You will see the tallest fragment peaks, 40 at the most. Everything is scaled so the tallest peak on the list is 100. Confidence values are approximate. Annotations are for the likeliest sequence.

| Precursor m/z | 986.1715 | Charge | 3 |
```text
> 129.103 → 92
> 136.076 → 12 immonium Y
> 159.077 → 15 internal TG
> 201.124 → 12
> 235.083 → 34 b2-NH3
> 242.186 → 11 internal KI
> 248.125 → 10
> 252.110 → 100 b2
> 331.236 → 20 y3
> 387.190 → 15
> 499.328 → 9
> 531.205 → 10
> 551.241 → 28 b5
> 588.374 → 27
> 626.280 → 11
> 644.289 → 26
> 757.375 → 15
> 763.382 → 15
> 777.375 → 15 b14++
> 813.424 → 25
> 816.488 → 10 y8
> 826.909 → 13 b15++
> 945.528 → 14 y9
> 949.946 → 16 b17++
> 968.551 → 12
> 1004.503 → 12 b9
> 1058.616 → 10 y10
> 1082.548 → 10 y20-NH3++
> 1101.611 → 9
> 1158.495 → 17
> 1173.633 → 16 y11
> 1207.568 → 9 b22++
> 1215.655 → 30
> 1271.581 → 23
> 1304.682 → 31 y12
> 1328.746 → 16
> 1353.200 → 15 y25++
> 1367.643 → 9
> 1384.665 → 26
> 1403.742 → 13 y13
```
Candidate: NHPAMPKDITIDGYVMDIETGDLVKIA
P(correct): 90%
Alternatives: none
Monoisotopic mass: 2955.4722 Da
Precursor error: +6.9 ppm
Bond coverage: 11 of 26
Likely co-fragmented peptide: ISADQELNDGDIIKIVSAA (2+), giving 201.12 is b2 | 248.13 is y3 | 387.19 is b4 | 588.37 is y6 | 644.29 is b6 | 757.38 is b7 | 1158.50 is b11 | 1215.66 is y12 | 1271.58 is b12 | 1328.75 is y13 | 1384.67 is b13

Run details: The study covers Nitratidesulfovibrio vulgaris str. Hildenborough and Methanococcus maripaludis S2. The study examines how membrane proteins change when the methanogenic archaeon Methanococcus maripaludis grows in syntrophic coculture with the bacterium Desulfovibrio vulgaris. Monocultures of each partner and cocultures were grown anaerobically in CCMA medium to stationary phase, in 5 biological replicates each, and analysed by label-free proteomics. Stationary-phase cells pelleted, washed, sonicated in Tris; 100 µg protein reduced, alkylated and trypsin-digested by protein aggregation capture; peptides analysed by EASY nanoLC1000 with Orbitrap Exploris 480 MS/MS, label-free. Recorded for this sample: treatment: monoculture; material: whole cells; medium: CCMA medium, anaerobic, 37 °C; time: stationary phase. Enzymatic digestion was performed using trypsin. Recorded with HCD fragmentation (instrument: Orbitrap Exploris 480).